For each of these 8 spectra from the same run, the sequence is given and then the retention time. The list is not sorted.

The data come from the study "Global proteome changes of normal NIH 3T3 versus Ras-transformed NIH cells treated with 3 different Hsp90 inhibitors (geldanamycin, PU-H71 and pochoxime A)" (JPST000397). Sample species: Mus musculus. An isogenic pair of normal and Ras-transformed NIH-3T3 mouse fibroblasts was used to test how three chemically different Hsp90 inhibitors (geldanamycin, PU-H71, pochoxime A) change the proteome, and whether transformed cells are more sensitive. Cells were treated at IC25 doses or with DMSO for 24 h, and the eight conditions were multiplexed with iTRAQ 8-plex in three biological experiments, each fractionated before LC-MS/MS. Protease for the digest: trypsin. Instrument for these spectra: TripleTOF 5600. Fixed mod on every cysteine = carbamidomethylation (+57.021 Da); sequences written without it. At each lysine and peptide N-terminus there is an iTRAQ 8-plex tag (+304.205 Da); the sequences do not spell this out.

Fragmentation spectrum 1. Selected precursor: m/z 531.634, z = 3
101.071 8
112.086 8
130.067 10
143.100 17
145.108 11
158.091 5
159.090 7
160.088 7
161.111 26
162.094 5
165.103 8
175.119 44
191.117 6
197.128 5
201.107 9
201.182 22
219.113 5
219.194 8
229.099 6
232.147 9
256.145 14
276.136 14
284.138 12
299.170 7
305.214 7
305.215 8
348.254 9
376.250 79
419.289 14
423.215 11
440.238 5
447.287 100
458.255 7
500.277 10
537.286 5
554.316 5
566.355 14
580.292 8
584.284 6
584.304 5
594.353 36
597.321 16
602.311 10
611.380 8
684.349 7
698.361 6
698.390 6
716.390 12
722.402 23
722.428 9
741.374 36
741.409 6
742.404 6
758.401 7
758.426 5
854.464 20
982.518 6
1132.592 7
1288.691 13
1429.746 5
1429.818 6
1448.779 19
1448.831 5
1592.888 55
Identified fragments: 101.071 is Imm-Q, 112.086 is Imm-R-NH3, 158.091 is y1-NH3, 159.090 is Imm-W, 175.119 is y1, 191.117 is internal AF-CO, 219.113 is internal AF, 256.145 is internal PW-CO, 276.136 is internal FQ, 284.138 is internal PW, 299.170 is y4-NH3^2, 305.214 is cleaved tag, 348.254 is a1, 376.250 is b1, 419.289 is a2, 440.238 is internal PWR, 447.287 is b2, 500.277 is y8^2, 566.355 is a3, 594.353 is b3, 597.321 is y4-NH3, 684.349 is y5-NH3, 722.402 is b4, 741.374 is y6-NH3, 758.401 is y6, 854.464 is y7-NH3, 982.518 is y8-NH3, 1592.888 is prec
Candidate: AAFQLGSPWRR
ID confidence: very strong
Recorded at 32.9 min

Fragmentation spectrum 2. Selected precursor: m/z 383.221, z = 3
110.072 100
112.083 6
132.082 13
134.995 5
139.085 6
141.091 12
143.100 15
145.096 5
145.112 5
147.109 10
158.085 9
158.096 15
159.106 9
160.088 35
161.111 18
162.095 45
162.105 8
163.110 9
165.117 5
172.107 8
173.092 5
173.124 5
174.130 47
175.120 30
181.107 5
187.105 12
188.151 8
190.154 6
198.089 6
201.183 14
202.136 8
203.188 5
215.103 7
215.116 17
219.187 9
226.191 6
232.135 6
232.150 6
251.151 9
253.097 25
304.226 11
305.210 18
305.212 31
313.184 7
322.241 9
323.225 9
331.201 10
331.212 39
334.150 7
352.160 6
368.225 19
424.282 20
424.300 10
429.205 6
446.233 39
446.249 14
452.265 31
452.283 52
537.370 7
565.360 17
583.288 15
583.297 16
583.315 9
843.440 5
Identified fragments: 110.072 is Imm-H, 175.120 is y1, 215.116 is y2-NH3, 305.212 is cleaved tag, 331.212 is y3, 352.160 is internal HDV, 424.282 is a1, 429.205 is y4-NH3, 446.233 is y4, 452.283 is b1, 537.370 is a2, 565.360 is b2, 583.297 is y5
Candidate: FLHDVGR
ID confidence: very strong
Recorded at 23.5 min

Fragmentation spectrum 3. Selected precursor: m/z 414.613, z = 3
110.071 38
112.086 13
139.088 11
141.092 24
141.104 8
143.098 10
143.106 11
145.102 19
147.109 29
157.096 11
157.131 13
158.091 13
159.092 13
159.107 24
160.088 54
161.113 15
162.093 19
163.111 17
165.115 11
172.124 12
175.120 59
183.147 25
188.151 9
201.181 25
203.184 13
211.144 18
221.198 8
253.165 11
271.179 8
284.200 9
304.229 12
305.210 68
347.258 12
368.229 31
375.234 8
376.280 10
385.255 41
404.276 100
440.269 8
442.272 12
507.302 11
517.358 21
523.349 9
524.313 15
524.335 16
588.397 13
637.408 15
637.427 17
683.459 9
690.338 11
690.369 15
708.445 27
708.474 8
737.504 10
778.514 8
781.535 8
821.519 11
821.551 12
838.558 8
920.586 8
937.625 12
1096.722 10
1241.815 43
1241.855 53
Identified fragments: 112.086 is Imm-R-NH3, 158.091 is y1-NH3, 175.120 is y1, 271.179 is y4^2, 305.210 is cleaved tag, 368.229 is y3-NH3, 376.280 is a1, 385.255 is y3, 404.276 is b1, 517.358 is b2, 524.335 is y4-NH3, 588.397 is b3, 637.408 is y5-NH3, 683.459 is b4-H2O, 708.445 is y6-NH3, 821.519 is y7-NH3, 838.558 is y7, 937.625 is b6-NH3
Candidate: VIAIRPIR
ID confidence: very strong
Recorded at 25.9 min

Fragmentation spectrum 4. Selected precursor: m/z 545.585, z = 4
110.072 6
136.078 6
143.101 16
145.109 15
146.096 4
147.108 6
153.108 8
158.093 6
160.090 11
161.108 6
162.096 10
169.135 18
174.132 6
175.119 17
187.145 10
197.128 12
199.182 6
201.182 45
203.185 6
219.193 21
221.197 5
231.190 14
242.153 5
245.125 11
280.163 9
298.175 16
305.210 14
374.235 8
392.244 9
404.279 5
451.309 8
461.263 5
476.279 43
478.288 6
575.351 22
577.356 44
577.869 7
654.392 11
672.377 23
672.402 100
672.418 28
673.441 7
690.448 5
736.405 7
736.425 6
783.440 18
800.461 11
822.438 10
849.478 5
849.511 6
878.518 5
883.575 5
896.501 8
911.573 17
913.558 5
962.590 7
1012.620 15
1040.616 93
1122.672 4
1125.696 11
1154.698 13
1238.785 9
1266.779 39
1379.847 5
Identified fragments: 158.093 is y1-NH3, 175.119 is y1, 197.128 is internal PV, 245.125 is y2-NH3, 280.163 is internal PVT-H2O, 298.175 is internal PVT, 305.210 is cleaved tag, 392.244 is b1, 461.263 is b2-H2O, 476.279 is y4, 575.351 is y5, 577.356 is b5^2, 654.392 is y6-H2O, 672.402 is y6, 690.448 is b7^2, 783.440 is y7-NH3, 800.461 is y7, 883.575 is a3, 911.573 is b3, 913.558 is y8, 1012.620 is a4, 1040.616 is b4, 1122.672 is y10-NH3, 1238.785 is a6, 1266.779 is b6, 1379.847 is b7
Candidate: SSKELLLQPVTISR
ID confidence: very strong
Recorded at 33.9 min

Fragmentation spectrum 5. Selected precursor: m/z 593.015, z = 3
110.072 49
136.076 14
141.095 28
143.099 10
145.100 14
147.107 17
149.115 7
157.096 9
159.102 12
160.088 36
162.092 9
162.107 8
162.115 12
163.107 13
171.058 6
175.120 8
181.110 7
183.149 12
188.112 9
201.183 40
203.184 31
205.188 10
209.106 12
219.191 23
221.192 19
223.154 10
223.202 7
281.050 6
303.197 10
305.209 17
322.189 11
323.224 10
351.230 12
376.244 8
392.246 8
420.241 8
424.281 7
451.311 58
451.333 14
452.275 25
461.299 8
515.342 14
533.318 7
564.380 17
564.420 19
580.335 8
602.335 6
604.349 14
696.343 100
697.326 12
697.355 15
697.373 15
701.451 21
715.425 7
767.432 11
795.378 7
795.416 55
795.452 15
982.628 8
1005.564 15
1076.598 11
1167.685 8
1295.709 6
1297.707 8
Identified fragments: 110.072 is Imm-H, 305.209 is cleaved tag, 351.230 is y3^2, 424.281 is a1, 451.311 is y1, 452.275 is b1, 696.343 is b3, 701.451 is y3, 795.416 is b4, 982.628 is y6, 1005.564 is b6, 1076.598 is b7
Candidate: FEDVPIAHIK
ID confidence: very strong
Recorded at 35.6 min

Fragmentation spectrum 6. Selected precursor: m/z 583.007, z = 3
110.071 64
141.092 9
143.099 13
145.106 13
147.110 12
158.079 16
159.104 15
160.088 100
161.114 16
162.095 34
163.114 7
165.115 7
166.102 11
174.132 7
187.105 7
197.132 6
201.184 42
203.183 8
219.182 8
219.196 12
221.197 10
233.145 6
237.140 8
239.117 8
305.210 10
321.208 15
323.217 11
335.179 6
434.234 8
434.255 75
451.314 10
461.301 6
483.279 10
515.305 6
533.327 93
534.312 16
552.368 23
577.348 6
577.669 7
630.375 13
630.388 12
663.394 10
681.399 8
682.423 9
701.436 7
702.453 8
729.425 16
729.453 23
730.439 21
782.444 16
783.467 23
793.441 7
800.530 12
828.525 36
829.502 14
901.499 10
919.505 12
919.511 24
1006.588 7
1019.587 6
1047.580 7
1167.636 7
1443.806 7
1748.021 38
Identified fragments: 110.071 is Imm-H, 305.210 is cleaved tag, 434.255 is b1, 451.314 is y1, 515.305 is b2-H2O, 533.327 is b2, 552.368 is y2, 630.375 is b3, 663.394 is y3-H2O, 681.399 is y3, 729.453 is b4, 782.444 is y4, 828.525 is b5, 901.499 is y5-H2O, 919.511 is y5
Candidate: EVPVVHTETK
ID confidence: very strong
Recorded at 18.5 min

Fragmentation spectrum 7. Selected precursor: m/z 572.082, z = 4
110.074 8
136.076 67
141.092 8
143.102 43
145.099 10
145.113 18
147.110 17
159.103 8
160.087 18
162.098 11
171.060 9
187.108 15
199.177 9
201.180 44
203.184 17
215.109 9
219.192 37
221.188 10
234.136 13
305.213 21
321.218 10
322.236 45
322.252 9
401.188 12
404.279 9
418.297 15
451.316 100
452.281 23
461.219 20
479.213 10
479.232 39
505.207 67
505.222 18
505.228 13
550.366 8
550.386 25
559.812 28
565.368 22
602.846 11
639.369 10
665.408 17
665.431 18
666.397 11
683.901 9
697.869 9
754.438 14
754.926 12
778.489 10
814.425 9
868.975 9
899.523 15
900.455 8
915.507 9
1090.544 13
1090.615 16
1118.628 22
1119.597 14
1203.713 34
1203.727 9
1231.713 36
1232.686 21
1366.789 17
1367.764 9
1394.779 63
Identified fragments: 136.076 is Imm-Y, 305.213 is cleaved tag, 451.316 is y1, 452.281 is b1, 550.386 is y2, 559.812 is b7^2, 565.368 is b2, 665.408 is y3, 754.438 is b10^2, 778.489 is y4, 1118.628 is b7, 1203.713 is a8, 1231.713 is b8, 1394.779 is b9
Candidate: FIPRENGIYLIDVK
ID confidence: strong
Recorded at 41.7 min

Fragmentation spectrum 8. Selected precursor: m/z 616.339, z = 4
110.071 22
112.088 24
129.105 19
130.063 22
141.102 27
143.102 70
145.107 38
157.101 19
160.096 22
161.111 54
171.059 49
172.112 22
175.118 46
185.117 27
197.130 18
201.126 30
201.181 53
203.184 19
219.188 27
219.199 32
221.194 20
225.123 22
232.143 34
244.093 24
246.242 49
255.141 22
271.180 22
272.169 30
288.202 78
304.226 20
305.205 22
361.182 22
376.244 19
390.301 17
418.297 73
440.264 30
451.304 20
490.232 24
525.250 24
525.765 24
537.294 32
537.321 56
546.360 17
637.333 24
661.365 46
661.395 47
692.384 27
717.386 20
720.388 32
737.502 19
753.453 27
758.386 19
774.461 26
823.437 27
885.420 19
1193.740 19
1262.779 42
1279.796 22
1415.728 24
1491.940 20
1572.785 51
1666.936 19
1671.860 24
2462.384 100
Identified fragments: 112.088 is Imm-R-NH3, 175.118 is y1, 232.143 is y2, 361.182 is y3, 390.301 is a1, 418.297 is b1, 490.232 is y4, 525.250 is y9^2, 546.360 is b2, 661.395 is b3, 758.386 is y13-NH3^2, 774.461 is b4, 885.420 is y8-NH3, 1415.728 is y12-H2O, 1572.785 is y14-NH3, 1671.860 is y15-NH3
Candidate: IQDIVGVLRDFGAQREEGR
ID confidence: very strong
Recorded at 51.2 min